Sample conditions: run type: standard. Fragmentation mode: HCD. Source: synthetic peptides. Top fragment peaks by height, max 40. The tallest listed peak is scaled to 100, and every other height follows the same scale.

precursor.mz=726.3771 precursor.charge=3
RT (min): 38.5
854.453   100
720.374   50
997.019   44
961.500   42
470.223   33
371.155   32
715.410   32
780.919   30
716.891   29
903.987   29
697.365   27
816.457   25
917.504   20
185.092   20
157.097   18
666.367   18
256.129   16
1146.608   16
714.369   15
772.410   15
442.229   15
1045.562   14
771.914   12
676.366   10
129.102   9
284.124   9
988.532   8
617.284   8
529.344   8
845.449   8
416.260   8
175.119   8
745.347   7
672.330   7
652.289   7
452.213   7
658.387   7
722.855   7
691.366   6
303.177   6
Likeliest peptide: SPADVFQTGKTGATTGELLQR
Certainty: 0.99
PTMs: none
Calculated mass: 2176.1124 Da
Share of listed intensity explained: 93%
Neutral mass: 2176.109 Da
Residues the ladder does not order: G9-K10
Fragment annotation:
854.453   100 y16++
720.374   50 precursor-H2O+++
997.019   44 y19++
961.500   42 y18++
470.223   33 b5+
371.155   32 b4+
715.410   32 y6+
780.919   30 y15++
716.891   29 y14++
903.987   29 y17++
697.365   27 y20+++
816.457   25 y7+
917.504   20 y8+
185.092   20 b2+
157.097   18 a2+
666.367   18 y13++
256.129   16 b3+
1146.608   16 y11+
714.369   15 ?
772.410   15 y15-NH3++
442.229   15 a5+
1045.562   14 y10+
771.914   12 y15-H2O++
676.366   10 ?
129.102   9 ?
284.124   9 internal PAD
988.532   8 y9+
617.284   8 ?
529.344   8 y4+
845.449   8 y16-H2O++
416.260   8 y3+
175.119   8 y1+
745.347   7 b7+
672.330   7 b14-H2O++
652.289   7 ?
452.213   7 b5-H2O+
658.387   7 y5+
722.855   7 b15-H2O++
691.366   6 ?
303.177   6 y2+